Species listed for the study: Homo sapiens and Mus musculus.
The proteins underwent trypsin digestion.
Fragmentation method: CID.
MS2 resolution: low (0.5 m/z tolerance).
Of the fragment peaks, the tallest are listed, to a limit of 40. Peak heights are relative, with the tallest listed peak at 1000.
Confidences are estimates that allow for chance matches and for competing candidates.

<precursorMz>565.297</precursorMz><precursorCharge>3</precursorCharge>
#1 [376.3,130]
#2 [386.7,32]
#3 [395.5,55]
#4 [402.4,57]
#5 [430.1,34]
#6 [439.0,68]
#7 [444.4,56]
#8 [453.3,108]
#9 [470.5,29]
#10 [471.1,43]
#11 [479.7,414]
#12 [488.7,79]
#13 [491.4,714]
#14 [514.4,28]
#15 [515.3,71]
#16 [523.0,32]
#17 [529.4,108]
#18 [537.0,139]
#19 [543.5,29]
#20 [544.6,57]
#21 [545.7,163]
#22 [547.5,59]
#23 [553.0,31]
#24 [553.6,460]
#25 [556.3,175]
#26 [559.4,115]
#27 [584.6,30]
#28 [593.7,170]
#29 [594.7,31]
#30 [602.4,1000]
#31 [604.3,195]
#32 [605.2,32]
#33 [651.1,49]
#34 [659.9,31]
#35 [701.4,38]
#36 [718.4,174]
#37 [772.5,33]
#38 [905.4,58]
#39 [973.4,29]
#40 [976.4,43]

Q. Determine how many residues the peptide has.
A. 13 residues.

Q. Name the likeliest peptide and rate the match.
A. [TMT6plex]-SANDSGGSANLDK[TMT6plex]
Match probability: 0.99

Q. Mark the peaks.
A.
b11²⁺ 602.4
y2 491.4
b9-H2O²⁺ 479.7
y3 604.3
y4 718.4
b10²⁺ 545.7
b10-H2O²⁺ 537.0
y1 376.3
parent-H2O³⁺ 559.4
b8²⁺ 453.3
b9²⁺ 488.7
b8 905.4
b9 976.4
y4-NH3 701.4
y3 iso1 605.2
b12²⁺ 659.9

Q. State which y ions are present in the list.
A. y1, y2, y3 and y4.

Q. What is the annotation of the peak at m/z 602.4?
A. That peak, m/z 602.4, is b11²⁺: the first 11 residues (SANDSGGSANL), charge 2+.

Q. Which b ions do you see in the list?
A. b8, b9, b10, b11 and b12.